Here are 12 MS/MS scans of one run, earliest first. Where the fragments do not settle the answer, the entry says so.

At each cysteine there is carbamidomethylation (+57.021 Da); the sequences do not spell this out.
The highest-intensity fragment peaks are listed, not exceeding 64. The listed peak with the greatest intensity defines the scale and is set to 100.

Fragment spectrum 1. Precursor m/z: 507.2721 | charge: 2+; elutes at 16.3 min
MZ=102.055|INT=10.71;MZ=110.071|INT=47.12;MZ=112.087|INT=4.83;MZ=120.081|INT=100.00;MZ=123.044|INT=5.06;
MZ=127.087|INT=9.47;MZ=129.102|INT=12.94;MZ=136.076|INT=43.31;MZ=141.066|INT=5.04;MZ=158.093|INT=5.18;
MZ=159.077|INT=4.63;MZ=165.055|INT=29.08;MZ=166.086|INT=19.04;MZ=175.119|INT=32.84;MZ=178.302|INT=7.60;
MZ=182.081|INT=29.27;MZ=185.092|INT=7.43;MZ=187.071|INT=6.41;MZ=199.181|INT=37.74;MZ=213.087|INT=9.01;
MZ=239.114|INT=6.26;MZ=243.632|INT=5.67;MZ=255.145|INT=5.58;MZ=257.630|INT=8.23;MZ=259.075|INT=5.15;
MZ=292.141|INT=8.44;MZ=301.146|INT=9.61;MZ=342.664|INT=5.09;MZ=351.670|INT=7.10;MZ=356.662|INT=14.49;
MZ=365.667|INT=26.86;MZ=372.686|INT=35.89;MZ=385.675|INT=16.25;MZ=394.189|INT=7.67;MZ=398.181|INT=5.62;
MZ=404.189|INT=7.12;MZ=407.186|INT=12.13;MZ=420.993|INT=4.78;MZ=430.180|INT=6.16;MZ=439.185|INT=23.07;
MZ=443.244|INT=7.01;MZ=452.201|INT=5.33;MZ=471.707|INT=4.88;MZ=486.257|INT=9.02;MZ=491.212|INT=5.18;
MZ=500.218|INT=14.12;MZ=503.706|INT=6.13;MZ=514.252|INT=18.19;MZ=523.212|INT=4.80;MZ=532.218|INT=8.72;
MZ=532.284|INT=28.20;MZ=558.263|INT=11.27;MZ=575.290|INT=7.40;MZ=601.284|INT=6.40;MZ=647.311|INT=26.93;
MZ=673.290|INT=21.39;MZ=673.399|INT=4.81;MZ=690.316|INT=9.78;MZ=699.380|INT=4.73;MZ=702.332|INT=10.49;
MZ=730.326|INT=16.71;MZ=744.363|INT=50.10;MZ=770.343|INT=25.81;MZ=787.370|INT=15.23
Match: LIPDK(+43.01)NDR, probability 85%
What each peak is: a2 (199.181); y1 (175.119); y6-NH3 (770.343); y5-NH3 (673.290); y6-NH3 2+ (385.675); y6 (787.370); y4-NH3 (558.263); y5 (690.316); y6 2+ (394.189); y4 (575.290); y3 (404.189); y1-NH3 (158.093); R-NH3 immonium (112.087)

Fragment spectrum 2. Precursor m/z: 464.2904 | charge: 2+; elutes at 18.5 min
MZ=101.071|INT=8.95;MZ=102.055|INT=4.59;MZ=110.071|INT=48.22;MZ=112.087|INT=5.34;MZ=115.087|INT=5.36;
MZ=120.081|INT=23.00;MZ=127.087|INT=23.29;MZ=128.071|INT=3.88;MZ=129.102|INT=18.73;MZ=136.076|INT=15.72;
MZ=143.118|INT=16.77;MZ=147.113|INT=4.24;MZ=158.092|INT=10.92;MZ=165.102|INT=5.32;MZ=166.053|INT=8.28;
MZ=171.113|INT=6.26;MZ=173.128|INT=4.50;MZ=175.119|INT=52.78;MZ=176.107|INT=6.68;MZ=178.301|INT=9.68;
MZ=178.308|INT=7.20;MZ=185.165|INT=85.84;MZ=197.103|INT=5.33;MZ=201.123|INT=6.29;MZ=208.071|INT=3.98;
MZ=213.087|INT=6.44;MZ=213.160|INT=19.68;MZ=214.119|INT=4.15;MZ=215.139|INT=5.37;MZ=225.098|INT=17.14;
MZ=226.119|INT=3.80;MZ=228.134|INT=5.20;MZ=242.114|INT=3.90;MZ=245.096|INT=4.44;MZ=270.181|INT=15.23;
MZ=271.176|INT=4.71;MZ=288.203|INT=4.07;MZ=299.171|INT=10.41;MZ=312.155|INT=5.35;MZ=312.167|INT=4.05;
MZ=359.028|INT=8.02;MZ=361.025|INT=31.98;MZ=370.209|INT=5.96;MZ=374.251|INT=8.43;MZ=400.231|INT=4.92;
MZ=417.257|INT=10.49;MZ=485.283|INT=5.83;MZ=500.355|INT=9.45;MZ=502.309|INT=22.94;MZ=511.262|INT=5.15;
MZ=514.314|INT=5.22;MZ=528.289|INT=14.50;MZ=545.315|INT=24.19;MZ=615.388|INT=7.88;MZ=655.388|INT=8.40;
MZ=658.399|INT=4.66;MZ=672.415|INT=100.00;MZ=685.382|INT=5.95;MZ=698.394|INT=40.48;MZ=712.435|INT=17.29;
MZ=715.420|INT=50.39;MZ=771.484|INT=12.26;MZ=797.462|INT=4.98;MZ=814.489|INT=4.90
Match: LVGIQAK(+43.01)R, probability 85%
What each peak is: a2 (185.165); y1 (175.119); y6 (715.420); y6-NH3 (698.394); y4 (545.315); b2 (213.160); b3 (270.181); y4-NH3 (528.289); y1-NH3 (158.092); y3 (417.257); int. GIQ (299.171); Q immonium (101.071); int. GIQA (370.209); R-NH3 immonium (112.087); y7-NH3 (797.462); y3-NH3 (400.231); y7 (814.489); y5 (658.399)

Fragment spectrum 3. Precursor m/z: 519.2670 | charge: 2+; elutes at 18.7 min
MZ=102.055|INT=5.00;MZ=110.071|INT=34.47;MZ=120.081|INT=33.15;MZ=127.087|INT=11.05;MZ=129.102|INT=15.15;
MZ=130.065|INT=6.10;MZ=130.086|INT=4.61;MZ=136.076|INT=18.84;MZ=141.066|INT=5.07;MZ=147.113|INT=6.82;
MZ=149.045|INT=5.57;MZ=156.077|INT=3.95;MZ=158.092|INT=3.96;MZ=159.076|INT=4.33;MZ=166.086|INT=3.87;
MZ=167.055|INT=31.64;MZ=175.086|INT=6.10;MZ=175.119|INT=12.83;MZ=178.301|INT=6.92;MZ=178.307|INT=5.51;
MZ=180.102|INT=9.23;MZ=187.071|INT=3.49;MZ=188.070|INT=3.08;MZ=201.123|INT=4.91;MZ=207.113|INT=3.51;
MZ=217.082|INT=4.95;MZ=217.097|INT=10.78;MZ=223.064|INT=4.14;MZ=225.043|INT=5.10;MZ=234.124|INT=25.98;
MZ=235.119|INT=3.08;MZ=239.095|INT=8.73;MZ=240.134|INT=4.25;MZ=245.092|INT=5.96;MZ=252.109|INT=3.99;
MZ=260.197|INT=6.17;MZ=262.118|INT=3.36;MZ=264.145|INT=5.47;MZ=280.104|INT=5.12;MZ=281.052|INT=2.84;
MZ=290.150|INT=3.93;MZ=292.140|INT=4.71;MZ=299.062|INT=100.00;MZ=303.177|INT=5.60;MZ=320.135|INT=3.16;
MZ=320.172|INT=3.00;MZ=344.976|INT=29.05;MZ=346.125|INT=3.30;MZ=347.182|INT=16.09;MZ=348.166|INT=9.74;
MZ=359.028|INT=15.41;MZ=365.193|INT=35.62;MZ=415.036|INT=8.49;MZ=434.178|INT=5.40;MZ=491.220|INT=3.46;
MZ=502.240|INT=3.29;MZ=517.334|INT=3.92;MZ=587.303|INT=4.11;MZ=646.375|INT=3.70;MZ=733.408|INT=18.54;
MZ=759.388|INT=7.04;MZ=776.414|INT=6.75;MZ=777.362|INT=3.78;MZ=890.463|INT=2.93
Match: none found

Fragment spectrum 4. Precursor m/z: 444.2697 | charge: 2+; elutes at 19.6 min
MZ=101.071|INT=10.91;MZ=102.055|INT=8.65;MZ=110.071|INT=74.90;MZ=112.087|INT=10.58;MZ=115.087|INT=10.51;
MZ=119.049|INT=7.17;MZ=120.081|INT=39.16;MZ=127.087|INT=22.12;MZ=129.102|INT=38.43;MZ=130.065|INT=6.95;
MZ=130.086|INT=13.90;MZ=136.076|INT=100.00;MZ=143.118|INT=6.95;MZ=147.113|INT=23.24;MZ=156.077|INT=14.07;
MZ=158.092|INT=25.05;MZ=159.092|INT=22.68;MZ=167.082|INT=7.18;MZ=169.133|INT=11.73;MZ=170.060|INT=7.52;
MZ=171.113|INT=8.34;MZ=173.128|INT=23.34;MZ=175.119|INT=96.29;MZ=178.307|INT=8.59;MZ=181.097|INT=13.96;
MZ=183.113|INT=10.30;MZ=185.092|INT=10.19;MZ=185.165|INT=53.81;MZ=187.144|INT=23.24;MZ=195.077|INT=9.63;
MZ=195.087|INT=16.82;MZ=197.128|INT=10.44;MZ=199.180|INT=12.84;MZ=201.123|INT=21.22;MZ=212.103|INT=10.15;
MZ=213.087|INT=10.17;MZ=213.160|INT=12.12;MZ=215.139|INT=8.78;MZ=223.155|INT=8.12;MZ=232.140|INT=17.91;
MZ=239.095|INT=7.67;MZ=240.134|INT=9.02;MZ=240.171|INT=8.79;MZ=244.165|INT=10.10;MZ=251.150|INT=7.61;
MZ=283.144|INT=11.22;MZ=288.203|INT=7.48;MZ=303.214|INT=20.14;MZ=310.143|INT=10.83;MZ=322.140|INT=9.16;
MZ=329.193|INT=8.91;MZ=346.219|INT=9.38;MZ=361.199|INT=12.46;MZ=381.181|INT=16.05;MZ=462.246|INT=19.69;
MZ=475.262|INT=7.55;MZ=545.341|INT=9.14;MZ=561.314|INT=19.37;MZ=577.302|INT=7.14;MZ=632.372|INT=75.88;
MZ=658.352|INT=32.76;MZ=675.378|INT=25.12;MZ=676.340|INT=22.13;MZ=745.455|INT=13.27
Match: VLSIEK(+43.01)R, probability 75%; alternatively (+43.01)-VLSIEKR, probability 15%
What each peak is for the leading candidate: y1 (175.119); a2 (185.165); y5-NH3 (658.352); y5 (675.378); y1-NH3 (158.092); b2 (213.160); R-NH3 immonium (112.087); y2 (346.219); y2-NH3 (329.193); E immonium (102.055); y3 (475.262)

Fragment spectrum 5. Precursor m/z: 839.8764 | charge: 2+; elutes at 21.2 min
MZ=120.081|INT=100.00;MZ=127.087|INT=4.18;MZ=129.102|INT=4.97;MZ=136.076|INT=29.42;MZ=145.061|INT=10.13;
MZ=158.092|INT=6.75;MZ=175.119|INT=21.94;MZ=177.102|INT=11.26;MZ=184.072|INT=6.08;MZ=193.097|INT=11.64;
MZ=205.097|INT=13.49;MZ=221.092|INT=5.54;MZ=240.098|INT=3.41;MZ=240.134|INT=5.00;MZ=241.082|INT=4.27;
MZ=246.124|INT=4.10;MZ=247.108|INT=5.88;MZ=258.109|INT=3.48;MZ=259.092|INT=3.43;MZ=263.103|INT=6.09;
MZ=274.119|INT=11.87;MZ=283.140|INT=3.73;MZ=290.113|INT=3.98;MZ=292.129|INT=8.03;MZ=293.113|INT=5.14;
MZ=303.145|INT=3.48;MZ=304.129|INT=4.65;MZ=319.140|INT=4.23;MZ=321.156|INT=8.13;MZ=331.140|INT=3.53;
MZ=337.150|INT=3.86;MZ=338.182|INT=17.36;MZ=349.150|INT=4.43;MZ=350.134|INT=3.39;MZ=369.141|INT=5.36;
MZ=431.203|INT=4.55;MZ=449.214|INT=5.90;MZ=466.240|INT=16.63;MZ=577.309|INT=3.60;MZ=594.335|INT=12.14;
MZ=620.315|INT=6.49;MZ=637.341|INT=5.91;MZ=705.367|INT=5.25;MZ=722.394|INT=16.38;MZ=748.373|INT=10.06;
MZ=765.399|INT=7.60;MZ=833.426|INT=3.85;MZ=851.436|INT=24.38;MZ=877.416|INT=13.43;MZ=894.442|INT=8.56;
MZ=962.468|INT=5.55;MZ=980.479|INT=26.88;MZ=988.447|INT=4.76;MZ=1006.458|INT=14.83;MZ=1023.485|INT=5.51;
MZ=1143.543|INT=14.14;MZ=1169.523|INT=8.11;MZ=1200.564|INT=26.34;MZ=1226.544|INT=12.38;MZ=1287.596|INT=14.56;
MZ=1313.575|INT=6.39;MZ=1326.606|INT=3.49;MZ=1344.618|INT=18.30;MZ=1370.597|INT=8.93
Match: unidentified

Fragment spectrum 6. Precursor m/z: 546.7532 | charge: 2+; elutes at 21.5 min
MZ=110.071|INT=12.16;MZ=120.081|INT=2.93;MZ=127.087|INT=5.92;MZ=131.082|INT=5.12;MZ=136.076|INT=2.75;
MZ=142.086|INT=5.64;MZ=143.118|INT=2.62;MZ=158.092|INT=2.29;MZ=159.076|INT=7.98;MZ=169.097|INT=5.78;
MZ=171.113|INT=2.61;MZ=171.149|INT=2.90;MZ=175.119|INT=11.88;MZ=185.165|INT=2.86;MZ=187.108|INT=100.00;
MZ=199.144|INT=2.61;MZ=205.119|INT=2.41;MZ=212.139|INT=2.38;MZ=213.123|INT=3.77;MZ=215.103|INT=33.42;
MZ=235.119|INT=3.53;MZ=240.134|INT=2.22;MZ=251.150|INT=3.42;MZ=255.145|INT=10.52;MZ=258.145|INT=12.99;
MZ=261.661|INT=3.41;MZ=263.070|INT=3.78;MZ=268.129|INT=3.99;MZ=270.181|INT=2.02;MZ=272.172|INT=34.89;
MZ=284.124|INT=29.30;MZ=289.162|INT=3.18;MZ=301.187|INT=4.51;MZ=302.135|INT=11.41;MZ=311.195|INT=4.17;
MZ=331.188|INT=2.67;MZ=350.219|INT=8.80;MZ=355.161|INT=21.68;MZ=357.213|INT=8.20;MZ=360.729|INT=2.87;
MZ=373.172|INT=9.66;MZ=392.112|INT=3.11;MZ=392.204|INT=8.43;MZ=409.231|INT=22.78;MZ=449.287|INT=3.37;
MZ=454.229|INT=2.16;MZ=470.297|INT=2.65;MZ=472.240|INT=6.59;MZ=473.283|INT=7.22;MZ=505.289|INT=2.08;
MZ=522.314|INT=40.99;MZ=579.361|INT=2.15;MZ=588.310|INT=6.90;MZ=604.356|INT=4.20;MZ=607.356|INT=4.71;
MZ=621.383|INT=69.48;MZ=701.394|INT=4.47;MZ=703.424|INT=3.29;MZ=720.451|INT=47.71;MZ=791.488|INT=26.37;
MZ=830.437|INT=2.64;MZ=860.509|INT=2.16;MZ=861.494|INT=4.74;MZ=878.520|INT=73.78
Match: M(+15.99)DEIDAIGGR, probability 85%
What each peak is: y1 (175.119); y5 (473.283); y6 (588.310); y7 (701.394); b2 (263.070); y3 (289.162); b3 (392.112); y8 (830.437); y1-NH3 (158.092)

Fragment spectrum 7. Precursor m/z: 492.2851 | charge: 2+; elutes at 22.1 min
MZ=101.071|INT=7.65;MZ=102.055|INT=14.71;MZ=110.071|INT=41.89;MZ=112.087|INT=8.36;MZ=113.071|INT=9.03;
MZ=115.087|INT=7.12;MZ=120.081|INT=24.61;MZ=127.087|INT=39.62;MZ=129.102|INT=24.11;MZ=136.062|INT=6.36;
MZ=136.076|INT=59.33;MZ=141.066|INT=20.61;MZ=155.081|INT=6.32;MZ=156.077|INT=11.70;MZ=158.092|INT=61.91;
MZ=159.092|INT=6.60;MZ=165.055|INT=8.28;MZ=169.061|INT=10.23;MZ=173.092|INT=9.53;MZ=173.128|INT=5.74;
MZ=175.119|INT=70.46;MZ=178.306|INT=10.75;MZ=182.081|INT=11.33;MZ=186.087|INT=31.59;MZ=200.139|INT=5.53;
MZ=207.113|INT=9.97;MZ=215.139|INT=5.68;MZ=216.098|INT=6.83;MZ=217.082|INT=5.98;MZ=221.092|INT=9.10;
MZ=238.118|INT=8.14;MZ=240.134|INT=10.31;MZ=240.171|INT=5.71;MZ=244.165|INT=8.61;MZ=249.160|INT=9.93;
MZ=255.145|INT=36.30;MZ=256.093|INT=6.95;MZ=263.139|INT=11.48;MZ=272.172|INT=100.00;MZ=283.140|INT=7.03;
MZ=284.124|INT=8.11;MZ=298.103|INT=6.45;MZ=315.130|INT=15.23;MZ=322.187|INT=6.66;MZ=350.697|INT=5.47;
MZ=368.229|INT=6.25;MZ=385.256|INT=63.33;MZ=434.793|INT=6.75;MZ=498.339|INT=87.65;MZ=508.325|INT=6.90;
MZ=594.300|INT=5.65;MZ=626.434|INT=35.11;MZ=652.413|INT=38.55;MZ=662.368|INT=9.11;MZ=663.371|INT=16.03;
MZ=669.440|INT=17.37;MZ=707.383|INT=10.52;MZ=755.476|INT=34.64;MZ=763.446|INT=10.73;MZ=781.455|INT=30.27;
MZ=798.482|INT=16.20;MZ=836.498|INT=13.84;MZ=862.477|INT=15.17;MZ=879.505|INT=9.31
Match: NAEK(+43.01)LIPR, probability 90%
What each peak is: y2 (272.172); y4 (498.339); y1 (175.119); y3 (385.256); a2 (158.092); y5-NH3 (652.413); y2-NH3 (255.145); b2 (186.087); y6-NH3 (781.455); y5 (669.440); y6 (798.482); b3 (315.130); E immonium (102.055); b2-NH3 (169.061); R-NH3 immonium (112.087); b3-NH3 (298.103); y3-NH3 (368.229)

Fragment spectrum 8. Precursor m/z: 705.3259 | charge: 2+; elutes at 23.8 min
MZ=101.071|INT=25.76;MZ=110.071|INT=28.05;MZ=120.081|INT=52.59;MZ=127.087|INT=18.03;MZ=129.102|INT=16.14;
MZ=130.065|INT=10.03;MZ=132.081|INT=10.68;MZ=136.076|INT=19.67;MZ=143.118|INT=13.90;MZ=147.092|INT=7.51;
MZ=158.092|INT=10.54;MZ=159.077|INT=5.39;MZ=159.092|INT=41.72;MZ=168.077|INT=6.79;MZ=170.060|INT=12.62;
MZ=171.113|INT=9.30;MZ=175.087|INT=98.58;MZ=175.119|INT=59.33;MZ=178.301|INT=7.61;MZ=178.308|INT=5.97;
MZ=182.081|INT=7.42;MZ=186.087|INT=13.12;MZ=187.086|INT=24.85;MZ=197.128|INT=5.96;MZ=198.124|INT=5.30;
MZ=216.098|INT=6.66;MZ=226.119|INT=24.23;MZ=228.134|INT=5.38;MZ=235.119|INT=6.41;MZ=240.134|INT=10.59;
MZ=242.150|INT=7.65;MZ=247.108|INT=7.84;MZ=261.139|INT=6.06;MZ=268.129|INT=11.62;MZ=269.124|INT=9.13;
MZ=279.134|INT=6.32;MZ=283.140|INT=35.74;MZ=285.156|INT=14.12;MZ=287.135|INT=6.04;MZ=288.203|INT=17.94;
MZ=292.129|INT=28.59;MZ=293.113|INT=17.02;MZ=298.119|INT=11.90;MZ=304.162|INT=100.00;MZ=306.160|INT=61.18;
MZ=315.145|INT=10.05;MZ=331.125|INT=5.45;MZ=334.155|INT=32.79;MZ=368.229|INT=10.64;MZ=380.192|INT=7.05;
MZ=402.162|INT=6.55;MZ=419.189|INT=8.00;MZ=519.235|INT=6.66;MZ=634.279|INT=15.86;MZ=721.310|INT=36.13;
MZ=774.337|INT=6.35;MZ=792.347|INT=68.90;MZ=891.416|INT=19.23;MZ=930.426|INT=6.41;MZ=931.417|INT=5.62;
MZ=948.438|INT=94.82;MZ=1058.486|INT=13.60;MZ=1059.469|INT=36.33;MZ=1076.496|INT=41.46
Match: FWQGVASSQDER, probability 99%
What each peak is: y2 (304.162); y9 (948.438); y7 (792.347); a2 (306.160); y1 (175.119); F immonium (120.081); W immonium (159.092); y10 (1076.496); y10-NH3 (1059.469); y6 (721.310); b2 (334.155); Q immonium (101.071); y8 (891.416); y5 (634.279); int. QGV (285.156); int. VA-CO (143.118); y10-H2O (1058.486); int. QG (186.087); y1-NH3 (158.092); int. WQ (315.145); int. VA (171.113); y3 (419.189); int. SQ (216.098); b4 (519.235); y3-NH3 (402.162); y9-H2O (930.426); y7-H2O (774.337); y2-NH3 (287.135); y9-NH3 (931.417); int. SQD (331.125); int. AS (159.077); int. GVA (228.134)

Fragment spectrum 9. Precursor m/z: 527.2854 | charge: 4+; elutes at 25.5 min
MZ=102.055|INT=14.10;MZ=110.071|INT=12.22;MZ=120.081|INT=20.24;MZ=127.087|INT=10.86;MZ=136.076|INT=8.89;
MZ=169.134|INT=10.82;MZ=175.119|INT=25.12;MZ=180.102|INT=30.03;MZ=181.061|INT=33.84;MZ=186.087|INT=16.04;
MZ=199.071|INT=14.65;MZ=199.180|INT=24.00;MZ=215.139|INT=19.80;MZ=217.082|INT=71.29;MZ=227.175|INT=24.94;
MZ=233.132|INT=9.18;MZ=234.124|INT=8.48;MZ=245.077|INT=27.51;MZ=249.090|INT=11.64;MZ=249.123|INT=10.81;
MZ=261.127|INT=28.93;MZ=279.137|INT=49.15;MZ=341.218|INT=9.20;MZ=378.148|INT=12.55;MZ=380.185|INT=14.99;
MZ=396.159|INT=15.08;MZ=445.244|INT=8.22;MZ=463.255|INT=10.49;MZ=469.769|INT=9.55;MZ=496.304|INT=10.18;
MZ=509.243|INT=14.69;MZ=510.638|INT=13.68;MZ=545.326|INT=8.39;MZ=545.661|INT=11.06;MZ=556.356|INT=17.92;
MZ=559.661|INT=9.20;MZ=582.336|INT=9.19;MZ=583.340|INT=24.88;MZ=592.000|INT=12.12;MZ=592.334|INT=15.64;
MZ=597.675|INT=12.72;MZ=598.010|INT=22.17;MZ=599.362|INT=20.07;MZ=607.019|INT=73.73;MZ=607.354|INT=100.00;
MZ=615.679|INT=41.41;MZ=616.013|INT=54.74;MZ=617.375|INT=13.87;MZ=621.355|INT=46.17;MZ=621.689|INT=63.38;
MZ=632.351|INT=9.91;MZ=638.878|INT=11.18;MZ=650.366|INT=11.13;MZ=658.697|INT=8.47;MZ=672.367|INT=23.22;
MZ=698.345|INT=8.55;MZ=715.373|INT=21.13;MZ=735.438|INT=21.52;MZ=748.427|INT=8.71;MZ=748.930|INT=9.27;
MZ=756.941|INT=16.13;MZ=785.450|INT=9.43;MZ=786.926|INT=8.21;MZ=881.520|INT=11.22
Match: unassigned

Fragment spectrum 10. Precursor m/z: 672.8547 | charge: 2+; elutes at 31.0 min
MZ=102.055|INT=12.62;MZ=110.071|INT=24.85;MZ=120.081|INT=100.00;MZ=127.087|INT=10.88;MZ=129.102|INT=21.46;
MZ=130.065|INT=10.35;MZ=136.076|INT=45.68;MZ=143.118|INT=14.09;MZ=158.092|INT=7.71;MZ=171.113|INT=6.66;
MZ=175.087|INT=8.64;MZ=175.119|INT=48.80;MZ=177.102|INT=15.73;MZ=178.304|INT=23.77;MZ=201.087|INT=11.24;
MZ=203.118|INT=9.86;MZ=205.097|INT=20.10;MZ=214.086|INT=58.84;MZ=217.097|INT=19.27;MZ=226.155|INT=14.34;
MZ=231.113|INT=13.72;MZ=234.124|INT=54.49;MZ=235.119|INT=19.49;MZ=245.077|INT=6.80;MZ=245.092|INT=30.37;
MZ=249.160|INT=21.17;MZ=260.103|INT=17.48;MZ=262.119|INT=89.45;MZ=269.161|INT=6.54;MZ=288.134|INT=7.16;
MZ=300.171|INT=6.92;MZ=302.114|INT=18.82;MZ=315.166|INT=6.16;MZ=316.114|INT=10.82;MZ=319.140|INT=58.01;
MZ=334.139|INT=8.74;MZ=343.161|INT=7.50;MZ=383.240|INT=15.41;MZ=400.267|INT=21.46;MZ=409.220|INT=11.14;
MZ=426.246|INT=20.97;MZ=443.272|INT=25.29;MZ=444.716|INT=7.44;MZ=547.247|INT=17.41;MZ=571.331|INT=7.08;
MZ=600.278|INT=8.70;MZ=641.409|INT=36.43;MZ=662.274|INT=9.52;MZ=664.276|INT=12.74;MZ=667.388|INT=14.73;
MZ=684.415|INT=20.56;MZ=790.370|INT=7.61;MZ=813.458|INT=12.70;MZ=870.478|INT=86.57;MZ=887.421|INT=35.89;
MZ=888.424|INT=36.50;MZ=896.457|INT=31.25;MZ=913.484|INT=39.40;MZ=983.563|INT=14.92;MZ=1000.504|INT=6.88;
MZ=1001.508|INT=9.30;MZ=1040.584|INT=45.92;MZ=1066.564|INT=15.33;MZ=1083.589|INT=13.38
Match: NFGIGGDIQPK(+43.01)R, probability 85%
What each peak is: F immonium (120.081); b2 (262.119); b3 (319.140); a2 (234.124); y1 (175.119); y8 (913.484); y8-NH3 (896.457); b2-NH3 (245.092); y3 (443.272); y3-NH3 (426.246); y5 (684.415); int. FG (205.097); b3-NH3 (302.114); int. FG-CO (177.102); y10-NH3 (1066.564); y5-NH3 (667.388); int. GI-CO (143.118); y10 (1083.589); y1-NH3 (158.092); int. IGGD (343.161); y4 (571.331); int. GI (171.113); int. PK(+43.01) (269.161)

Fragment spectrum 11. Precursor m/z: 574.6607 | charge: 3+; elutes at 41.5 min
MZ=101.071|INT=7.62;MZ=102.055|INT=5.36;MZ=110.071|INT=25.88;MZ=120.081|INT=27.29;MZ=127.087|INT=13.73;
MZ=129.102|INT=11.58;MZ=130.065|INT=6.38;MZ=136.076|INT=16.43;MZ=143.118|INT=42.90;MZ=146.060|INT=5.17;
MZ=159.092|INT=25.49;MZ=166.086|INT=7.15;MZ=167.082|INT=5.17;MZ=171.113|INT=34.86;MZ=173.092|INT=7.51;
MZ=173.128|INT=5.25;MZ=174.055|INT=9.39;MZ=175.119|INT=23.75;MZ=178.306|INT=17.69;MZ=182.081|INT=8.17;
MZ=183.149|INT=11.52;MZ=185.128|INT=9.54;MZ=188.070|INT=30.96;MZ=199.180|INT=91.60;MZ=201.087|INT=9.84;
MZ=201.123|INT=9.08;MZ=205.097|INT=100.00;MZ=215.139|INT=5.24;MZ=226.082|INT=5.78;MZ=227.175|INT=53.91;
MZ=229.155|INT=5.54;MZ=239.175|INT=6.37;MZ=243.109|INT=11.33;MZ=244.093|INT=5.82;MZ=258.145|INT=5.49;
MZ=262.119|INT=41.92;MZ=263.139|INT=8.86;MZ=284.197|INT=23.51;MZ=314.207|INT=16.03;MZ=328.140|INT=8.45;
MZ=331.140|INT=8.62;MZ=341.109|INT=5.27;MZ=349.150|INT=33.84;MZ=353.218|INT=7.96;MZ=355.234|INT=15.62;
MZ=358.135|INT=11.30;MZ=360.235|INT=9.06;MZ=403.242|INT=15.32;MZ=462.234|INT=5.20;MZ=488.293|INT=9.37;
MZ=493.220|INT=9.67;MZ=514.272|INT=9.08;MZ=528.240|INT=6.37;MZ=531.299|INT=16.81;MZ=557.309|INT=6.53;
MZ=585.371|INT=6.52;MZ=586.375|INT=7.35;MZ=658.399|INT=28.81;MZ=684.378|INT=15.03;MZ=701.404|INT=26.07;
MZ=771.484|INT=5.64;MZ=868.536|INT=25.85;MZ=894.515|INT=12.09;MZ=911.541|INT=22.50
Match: AVIAVNQDPLGLQGK(+43.01)R, probability 85%
What each peak is: a2 (143.118); b2 (171.113); y6 (701.404); y1 (175.119); b3 (284.197); y8 (911.541); y4 (531.299); b4 (355.234); y3 (403.242); y12 2+ (684.378); y8-NH3 (894.515); int. NQD (358.135); y4-NH3 (514.272); Q immonium (101.071)

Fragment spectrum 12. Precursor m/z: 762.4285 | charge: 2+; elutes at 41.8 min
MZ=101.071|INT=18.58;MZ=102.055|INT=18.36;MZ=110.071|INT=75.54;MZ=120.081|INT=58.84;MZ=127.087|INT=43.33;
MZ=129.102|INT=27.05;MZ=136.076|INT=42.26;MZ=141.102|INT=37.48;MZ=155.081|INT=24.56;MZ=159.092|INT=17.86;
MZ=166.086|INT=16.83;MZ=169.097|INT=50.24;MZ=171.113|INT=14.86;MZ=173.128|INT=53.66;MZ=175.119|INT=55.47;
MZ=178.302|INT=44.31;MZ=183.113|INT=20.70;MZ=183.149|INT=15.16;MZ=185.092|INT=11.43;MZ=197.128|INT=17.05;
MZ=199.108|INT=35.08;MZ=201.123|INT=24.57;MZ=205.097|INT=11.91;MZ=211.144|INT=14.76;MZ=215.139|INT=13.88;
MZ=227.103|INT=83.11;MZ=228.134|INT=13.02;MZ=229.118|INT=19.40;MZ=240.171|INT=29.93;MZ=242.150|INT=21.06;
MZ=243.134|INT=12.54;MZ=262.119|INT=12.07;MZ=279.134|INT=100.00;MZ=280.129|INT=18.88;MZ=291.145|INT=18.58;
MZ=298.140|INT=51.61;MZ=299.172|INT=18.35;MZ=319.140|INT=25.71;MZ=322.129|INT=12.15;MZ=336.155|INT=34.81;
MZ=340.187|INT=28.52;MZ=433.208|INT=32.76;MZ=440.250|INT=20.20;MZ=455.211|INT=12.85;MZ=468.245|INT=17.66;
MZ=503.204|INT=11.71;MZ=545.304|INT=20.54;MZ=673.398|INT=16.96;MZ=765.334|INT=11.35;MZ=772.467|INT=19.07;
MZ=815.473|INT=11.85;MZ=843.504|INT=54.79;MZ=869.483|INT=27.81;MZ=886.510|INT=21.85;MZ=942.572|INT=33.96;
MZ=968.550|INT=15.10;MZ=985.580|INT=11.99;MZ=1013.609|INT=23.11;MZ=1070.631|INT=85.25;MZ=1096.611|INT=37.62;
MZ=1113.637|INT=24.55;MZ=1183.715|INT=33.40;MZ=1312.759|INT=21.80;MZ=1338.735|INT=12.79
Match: unidentified

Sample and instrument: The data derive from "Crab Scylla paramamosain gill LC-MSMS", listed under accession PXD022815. Organism(s): Scylla paramamosain. Proteolysis: trypsin. The instrument in this experiment was Orbitrap Fusion Lumos; ions were fragmented by HCD.